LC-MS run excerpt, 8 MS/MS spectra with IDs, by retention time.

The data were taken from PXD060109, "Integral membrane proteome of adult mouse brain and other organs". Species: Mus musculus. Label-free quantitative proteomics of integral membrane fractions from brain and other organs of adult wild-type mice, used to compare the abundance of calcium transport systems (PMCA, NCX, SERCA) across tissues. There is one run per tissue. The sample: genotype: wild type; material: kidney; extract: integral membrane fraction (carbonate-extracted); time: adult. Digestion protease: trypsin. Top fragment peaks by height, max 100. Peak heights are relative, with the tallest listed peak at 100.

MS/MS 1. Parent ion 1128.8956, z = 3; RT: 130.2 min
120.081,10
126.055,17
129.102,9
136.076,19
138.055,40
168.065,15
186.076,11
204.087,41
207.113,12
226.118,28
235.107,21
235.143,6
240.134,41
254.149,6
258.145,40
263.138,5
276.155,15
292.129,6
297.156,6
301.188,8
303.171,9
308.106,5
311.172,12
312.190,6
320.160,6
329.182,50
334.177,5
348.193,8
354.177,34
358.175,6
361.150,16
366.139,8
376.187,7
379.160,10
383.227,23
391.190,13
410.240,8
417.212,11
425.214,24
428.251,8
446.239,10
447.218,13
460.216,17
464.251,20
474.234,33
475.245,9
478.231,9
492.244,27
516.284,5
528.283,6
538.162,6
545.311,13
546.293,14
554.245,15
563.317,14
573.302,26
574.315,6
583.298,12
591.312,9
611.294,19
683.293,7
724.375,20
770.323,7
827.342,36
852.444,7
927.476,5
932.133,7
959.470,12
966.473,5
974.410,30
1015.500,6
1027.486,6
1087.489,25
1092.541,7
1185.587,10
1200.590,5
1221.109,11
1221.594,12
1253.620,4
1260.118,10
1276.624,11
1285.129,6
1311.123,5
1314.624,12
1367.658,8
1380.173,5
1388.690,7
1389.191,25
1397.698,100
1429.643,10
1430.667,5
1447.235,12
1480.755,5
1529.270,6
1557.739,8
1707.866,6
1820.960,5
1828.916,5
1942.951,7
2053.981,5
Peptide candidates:
* GSIAYVPQQAWIQNGTIKDNILFGSEYDEK | 99%
Molecular formula: C153H230N38O49
Matched intensity: 65%
Matched peaks:
120.081 → immonium F
129.102 → y1-H2O
136.076 → immonium Y
207.113 → internal-AY-CO
226.118 → internal-PQ
235.107 → internal-AY
235.143 → internal-YV-CO
240.134 → b3-H2O
258.145 → b3
263.138 → internal-YV
276.155 → y2
292.129 → internal-FGS
301.188 → a4
311.172 → b4-H2O
329.182 → b4
334.177 → internal-AYV
348.193 → internal-IAY
354.177 → internal-PQQ
358.175 → internal-KDN
391.190 → y3
425.214 → internal-PQQA
464.251 → a5
474.234 → b5-H2O
492.244 → b5
554.245 → y4
563.317 → a6
573.302 → b6-H2O
591.312 → b6
611.294 → internal-PQQAW
683.293 → y5
724.375 → internal-PQQAWI
770.323 → y6
827.342 → y7
974.410 → y8
1027.486 → y18-NH3++
1087.489 → y9
1092.541 → y19++
1185.587 → y20++
1200.590 → y10
1221.109 → y21++
1276.624 → y22-NH3++
1285.129 → y22++
1314.624 → y11
1388.690 → y24-H2O++
1389.191 → y24-NH3++
1397.698 → y24++
1429.643 → y12
1447.235 → y25++
1557.739 → y13
1828.916 → y16
1942.951 → y17
2053.981 → y18-NH3

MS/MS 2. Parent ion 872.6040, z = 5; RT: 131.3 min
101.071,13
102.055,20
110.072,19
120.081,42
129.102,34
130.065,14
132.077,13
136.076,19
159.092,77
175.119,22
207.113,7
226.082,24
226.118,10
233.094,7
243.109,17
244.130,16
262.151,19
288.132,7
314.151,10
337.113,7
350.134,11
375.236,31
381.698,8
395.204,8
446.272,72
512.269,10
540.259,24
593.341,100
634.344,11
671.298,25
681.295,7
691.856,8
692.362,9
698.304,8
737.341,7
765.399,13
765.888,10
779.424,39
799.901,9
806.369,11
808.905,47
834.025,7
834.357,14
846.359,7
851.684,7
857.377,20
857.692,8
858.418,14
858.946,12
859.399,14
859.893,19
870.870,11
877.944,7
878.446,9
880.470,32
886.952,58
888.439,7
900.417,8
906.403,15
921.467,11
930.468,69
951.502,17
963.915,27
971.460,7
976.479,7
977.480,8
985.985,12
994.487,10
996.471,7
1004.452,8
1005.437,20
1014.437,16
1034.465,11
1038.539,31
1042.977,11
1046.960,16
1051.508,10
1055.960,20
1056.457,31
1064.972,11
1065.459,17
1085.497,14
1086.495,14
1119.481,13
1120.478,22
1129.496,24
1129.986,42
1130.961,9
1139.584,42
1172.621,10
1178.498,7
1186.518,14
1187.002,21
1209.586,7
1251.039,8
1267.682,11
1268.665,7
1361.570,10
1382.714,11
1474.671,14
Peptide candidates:
* MTVAHMWFDNQIHEADTTENQSGVSFDKTSATWFALSR | 99%
Molecular formula: C191H280N52O62S2
Matched intensity: 73%
Matched peaks:
101.071 → immonium Q
102.055 → immonium E
110.072 → immonium H
120.081 → immonium F
159.092 → immonium W
175.119 → y1
233.094 → b2
243.109 → internal-NQ
244.130 → internal-DK
262.151 → y2
288.132 → internal-TW
314.151 → b3-H2O
350.134 → internal-SFD
375.236 → y3
381.698 → y6-NH3++
446.272 → y4
540.259 → b5
593.341 → y5
634.344 → y11++
671.298 → b6
681.295 → b11++
691.856 → y12++
692.362 → y12++ isotope
765.399 → y13++
779.424 → y6
799.901 → y14-H2O++
806.369 → b13++
808.905 → y14++
834.025 → b21+++
834.357 → b21+++ isotope
857.377 → b7
870.870 → b14++
877.944 → y16-H2O++
878.446 → y16-NH3++
880.470 → y7
886.952 → y16++
906.403 → b15++
921.467 → y17-H2O++
930.468 → y17++
951.502 → y8
963.915 → b16++
985.985 → y18-NH3++
994.487 → y18++
1004.452 → b8
1005.437 → b17-H2O++
1014.437 → b17++
1038.539 → y9
1051.508 → y19++
1055.960 → b18-H2O++
1056.457 → b18-NH3++
1064.972 → b18++
1119.481 → b9
1120.478 → b19-H2O++
1129.496 → b19++
1139.584 → y10
1186.518 → b20++
1267.682 → y11
1361.570 → b11
1382.714 → y12
1474.671 → b12

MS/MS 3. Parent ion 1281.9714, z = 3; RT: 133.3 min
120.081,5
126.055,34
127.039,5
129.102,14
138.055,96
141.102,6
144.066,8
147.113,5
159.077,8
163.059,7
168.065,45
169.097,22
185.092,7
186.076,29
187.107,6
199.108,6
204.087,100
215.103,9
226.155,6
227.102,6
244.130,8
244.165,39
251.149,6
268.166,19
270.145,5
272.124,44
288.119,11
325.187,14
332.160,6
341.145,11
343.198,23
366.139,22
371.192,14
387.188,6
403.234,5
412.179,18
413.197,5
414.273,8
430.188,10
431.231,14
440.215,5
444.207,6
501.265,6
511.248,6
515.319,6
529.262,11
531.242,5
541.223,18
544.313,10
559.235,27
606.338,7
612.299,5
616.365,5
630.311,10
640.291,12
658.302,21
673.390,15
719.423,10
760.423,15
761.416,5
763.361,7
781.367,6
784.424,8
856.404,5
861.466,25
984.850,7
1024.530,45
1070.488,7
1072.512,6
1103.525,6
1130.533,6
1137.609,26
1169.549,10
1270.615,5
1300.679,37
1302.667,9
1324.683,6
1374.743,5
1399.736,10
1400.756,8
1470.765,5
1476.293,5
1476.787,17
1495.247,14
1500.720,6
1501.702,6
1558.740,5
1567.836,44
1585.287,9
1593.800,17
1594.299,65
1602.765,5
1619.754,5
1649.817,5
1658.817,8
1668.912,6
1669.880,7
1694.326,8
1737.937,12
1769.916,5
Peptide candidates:
* VDGVSAEPTPESWRSEVTFTTPAVYIYTSGTTGLPK | 99%
Molecular formula: C173H263N41O58
Matched intensity: 44%
Matched peaks:
120.081 → immonium F
129.102 → y1-H2O
147.113 → y1
187.107 → a2
215.103 → b2
226.155 → y2-H2O
244.130 → a3
244.165 → y2
268.166 → internal-PAV
270.145 → internal-TPA
272.124 → b3
288.119 → internal-SAE
343.198 → a4
371.192 → b4
387.188 → internal-VSAE
414.273 → y4
431.231 → y9++
440.215 → b5-H2O
501.265 → a6
511.248 → b6-H2O
515.319 → y5
529.262 → b6
544.313 → internal-PAVYI
616.365 → y6
630.311 → a7
640.291 → b7-H2O
658.302 → b7
673.390 → y7
760.423 → y8
784.424 → y15++
856.404 → b9
861.466 → y9
1024.530 → y10
1130.533 → b21-NH3++
1137.609 → y11
1169.549 → b12
1300.679 → y12
1399.736 → y13
1470.765 → y14
1567.836 → y15
1585.287 → y29-NH3++
1593.800 → y29++
1649.817 → y30-NH3++
1769.916 → y17

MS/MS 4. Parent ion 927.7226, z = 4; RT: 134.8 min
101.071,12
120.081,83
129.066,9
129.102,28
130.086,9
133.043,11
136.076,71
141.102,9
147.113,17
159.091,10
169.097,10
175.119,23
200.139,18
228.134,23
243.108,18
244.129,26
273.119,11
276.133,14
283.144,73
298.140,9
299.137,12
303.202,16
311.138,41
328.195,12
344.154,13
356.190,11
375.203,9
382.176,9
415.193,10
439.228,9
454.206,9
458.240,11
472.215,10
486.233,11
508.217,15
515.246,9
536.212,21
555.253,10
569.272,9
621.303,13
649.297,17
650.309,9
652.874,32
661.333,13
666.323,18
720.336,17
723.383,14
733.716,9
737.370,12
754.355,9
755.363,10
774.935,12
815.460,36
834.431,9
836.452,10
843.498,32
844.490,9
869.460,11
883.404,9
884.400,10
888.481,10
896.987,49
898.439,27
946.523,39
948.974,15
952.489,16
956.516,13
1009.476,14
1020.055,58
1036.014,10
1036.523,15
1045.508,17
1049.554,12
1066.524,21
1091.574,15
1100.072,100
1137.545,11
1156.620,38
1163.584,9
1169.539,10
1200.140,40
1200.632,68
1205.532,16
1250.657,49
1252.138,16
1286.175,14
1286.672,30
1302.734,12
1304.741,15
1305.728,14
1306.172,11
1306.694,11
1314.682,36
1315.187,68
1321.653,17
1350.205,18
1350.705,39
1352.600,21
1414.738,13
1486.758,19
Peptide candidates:
* YFAGNLASGGAAGATSLC(+57.02)FVYPLDFARTRLAADVGK | 99%
Molecular formula: C167H255N45O49S
Matched intensity: 66%
Matched peaks:
101.071 → internal-AG-CO
120.081 → immonium F
129.066 → internal-AG
129.102 → y1-H2O
130.086 → y1-NH3
133.043 → immonium C(cam)
136.076 → immonium Y
147.113 → y1
200.139 → internal-NL-CO
228.134 → internal-NL
243.108 → internal-AGN
273.119 → internal-ASGG
276.133 → internal-FAG
283.144 → a2
303.202 → y3
311.138 → b2
328.195 → y7-H2O++
356.190 → internal-AGNL
382.176 → b3
536.212 → b5-NH3
649.297 → b6-NH3
652.874 → y12++
666.323 → b6
720.336 → b7-NH3
733.716 → y19+++
737.370 → b7
815.460 → y15++
888.481 → y16-NH3++
896.987 → y16++
946.523 → y17++
1009.476 → b11
1020.055 → y18++
1091.574 → y19-NH3++
1100.072 → y19++
1137.545 → b13
1156.620 → y20++
1200.140 → y21++
1200.632 → y21++ isotope
1250.657 → y22++
1286.175 → y23++
1286.672 → y23++ isotope
1304.741 → y12
1306.172 → y24-NH3++
1314.682 → y24++
1315.187 → y24++ isotope
1350.205 → y25++
1350.705 → y25++ isotope

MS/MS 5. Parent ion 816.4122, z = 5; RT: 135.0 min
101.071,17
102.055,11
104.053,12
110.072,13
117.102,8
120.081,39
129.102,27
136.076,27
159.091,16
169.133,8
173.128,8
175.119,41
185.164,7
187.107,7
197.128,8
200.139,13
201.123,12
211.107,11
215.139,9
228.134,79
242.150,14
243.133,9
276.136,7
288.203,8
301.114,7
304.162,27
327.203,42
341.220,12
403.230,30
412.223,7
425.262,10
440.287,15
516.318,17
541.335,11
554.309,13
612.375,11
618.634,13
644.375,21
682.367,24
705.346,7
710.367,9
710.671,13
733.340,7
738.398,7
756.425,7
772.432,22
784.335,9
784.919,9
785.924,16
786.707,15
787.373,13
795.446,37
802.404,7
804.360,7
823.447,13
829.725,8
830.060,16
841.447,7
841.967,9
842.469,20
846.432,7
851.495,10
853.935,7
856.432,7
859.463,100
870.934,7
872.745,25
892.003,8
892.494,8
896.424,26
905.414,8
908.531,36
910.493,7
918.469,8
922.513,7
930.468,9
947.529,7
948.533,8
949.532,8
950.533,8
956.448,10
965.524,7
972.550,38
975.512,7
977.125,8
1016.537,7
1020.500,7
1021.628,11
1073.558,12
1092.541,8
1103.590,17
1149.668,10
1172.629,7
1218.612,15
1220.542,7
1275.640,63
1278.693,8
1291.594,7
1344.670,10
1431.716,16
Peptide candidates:
* KPC(+57.02)PVQIVLAHEDDHNFELDEEALEQILLQEHIR | 99%
Molecular formula: C179H281N49O58S
Matched intensity: 34%
Matched peaks:
101.071 → immonium Q
102.055 → immonium E
110.072 → immonium H
120.081 → immonium F
175.119 → y1
288.203 → y2
341.220 → internal-VQI
403.230 → b7-H2O++
412.223 → b7++
425.262 → y3
554.309 → y4
618.634 → b16+++
682.367 → y5
710.367 → b6
710.671 → b18+++
786.707 → b20+++
795.446 → y6
823.447 → b7
829.725 → b21+++
830.060 → b21+++ isotope
872.745 → b22+++
896.424 → b23+++
908.531 → y7
918.469 → y15++
922.513 → b8
977.125 → b25+++
1021.628 → y8
1149.668 → y9
1218.612 → b31+++
1278.693 → y10
1344.670 → y22-H2O++
Another precursor seems to contribute: VQVLTAGSLMGVGDM(+15.99)ISQQLVER, 3+, precursor 816.43. Ions: b2 228.134, y2 304.162, b3 327.203, b4 440.287, b5 541.335, b6 612.375, y5 644.375, b8 756.425, y6 772.432, y7 859.463, y8 972.550

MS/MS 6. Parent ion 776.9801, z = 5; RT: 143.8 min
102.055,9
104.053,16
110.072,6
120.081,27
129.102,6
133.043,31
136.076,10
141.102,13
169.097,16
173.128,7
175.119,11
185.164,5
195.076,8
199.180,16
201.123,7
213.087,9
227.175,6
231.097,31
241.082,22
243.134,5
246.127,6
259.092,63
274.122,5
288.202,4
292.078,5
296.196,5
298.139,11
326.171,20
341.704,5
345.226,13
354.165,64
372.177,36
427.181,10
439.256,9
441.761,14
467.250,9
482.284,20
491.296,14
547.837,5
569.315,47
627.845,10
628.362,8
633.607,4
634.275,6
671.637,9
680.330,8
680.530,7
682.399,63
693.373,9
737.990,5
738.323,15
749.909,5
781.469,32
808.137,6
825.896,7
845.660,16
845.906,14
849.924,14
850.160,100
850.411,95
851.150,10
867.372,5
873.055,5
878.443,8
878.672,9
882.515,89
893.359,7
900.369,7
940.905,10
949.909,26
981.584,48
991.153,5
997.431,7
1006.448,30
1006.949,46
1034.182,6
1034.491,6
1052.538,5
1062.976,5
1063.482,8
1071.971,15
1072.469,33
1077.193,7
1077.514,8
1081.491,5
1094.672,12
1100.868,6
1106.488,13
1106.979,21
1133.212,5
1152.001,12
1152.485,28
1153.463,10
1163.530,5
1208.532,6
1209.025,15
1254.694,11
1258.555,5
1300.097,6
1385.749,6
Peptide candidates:
* EELLPAEETEQDKEHTC(+57.02)ETLLMC(+57.02)IVTVLSHGLR | 90%
Molecular formula: C164H270N44O58S3
Matched intensity: 49%
Matched peaks:
102.055 → a1
104.053 → immonium M
110.072 → immonium H
133.043 → immonium C(cam)
141.102 → internal-PA-CO
169.097 → internal-PA
173.128 → internal-VT-CO
175.119 → y1
199.180 → internal-LL-CO
201.123 → internal-VT
227.175 → internal-LL
231.097 → a2
241.082 → b2-H2O
243.134 → internal-EL
246.127 → internal-C(+57.02)I-CO
259.092 → b2
274.122 → internal-C(+57.02)I
288.202 → y2
292.078 → internal-MC(+57.02)
298.139 → internal-PAE
341.704 → y6++
345.226 → y3
354.165 → b3-H2O
372.177 → b3
427.181 → internal-PAEE
441.761 → y8++
467.250 → b4-H2O
482.284 → y4
491.296 → y9++
547.837 → y10++
569.315 → y5
682.399 → y6
693.373 → y12++
749.909 → y13++
781.469 → y7
882.515 → y8
981.584 → y9
1094.672 → y10
1254.694 → y11
1385.749 → y12

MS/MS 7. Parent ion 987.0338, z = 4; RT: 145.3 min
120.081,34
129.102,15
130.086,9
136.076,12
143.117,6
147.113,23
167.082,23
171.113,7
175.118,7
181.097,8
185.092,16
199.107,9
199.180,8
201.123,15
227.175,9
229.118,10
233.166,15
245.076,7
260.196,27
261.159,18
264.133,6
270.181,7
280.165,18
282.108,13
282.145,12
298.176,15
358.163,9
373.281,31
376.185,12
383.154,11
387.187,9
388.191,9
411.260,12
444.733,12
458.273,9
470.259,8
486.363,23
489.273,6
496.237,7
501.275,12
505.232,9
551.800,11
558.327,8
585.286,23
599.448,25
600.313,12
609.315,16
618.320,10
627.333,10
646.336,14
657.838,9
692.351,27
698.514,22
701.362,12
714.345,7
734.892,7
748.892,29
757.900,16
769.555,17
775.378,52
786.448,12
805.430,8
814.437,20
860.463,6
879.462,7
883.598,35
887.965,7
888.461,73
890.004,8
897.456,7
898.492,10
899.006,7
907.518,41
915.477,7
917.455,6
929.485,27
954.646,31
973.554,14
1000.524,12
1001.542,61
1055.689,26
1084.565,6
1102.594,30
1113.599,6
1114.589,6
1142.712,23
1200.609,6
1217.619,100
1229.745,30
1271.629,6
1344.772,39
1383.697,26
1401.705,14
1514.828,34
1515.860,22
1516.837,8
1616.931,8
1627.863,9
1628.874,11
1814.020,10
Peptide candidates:
* RTSIGMELITDPSILFLDEPTTGLDSSTANAVLLLLK | 99%
Molecular formula: C175H294N42O58S
Matched intensity: 82%
Matched peaks:
120.081 → immonium F
129.102 → y1-H2O
130.086 → y1-NH3
143.117 → internal-IG-CO
147.113 → y1
167.082 → internal-PS-H2O
171.113 → internal-IG
181.097 → internal-PT-H2O
185.092 → internal-PS
199.107 → internal-PT
199.180 → internal-LI-CO
201.123 → internal-SI
227.175 → internal-LI
229.118 → internal-LD
233.166 → internal-LF-CO
245.076 → internal-DE
260.196 → y2
261.159 → internal-LF
280.165 → internal-PSI-H2O
298.176 → internal-PSI
358.163 → internal-LDE
373.281 → y3
376.185 → internal-FLD
387.187 → internal-TGLD
388.191 → b7++
411.260 → internal-PSIL
444.733 → b8++
458.273 → b4
470.259 → internal-PTTGL
486.363 → y4
489.273 → internal-LFLD
501.275 → b9++
505.232 → internal-FLDE
551.800 → b10++
558.327 → internal-PSILF
585.286 → internal-PTTGLD
599.448 → y5
600.313 → b11-H2O++
609.315 → b11++
646.336 → b6
657.838 → b12++
692.351 → b13-H2O++
698.514 → y6
701.362 → b13++
748.892 → b14-H2O++
757.900 → b14++
769.555 → y7
775.378 → b7
805.430 → b15-H2O++
814.437 → b15++
860.463 → a8
879.462 → b16-NH3++
883.598 → y8
887.965 → b16++
888.461 → b8
899.006 → y18-NH3++
907.518 → y18++
954.646 → y9
973.554 → a9
1001.542 → b9
1055.689 → y10
1102.594 → b10
1142.712 → y11
1217.619 → b11
1229.745 → y12
1344.772 → y13
1383.697 → b13-H2O
1401.705 → b13
1627.863 → b15
1628.874 → b15 isotope
1814.020 → y18

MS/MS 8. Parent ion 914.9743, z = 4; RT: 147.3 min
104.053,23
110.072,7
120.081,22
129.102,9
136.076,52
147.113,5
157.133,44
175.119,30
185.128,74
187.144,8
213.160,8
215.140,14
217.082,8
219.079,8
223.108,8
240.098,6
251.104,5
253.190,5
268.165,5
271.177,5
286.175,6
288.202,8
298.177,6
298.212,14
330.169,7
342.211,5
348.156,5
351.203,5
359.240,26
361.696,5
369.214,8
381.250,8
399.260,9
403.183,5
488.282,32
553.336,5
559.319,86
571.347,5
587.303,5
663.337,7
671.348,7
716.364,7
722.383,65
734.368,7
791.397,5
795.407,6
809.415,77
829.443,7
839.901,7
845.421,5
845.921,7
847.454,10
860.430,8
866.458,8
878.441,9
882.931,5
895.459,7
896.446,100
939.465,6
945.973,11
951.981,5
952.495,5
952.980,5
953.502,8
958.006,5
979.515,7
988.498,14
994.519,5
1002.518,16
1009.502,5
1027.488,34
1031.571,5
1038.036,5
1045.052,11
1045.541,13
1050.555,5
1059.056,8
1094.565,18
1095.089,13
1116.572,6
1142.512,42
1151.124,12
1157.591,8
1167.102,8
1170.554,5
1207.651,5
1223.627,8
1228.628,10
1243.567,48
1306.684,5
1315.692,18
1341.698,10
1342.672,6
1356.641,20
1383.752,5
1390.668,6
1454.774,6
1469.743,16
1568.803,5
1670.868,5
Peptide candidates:
* LALTTAEFLAYQC(+57.02)EKHVLVILTDMSSYAEALR | 99%
Molecular formula: C164H262N40O50S2
Matched intensity: 76%
Matched peaks:
104.053 → immonium M
110.072 → immonium H
120.081 → immonium F
136.076 → immonium Y
157.133 → a2
175.119 → y1
185.128 → b2
187.144 → internal-LT-CO
213.160 → internal-VL
215.140 → internal-LT
217.082 → internal-TD
219.079 → internal-MS
223.108 → internal-SY-CO
251.104 → internal-SY
268.165 → internal-ALT-H2O
271.177 → y2-NH3
286.175 → internal-ALT
288.202 → y2
298.212 → b3
330.169 → internal-LTD
342.211 → y3-NH3
348.156 → internal-AEF
359.240 → y3
361.696 → y6++
381.250 → b4-H2O
399.260 → b4
403.183 → internal-TTAE
488.282 → y4
553.336 → b6-H2O
559.319 → y5
571.347 → b6
722.383 → y6
791.397 → y7-H2O
809.415 → y7
829.443 → b8-H2O
847.454 → b8
878.441 → y8-H2O
896.446 → y8
988.498 → b17++
1027.488 → y9
1031.571 → b10
1045.052 → b18++
1094.565 → b19++
1142.512 → y10
1151.124 → b20++
1207.651 → b21++
1243.567 → y11
1306.684 → b23-H2O++
1315.692 → b23++
1356.641 → y12
1469.743 → y13
1568.803 → y14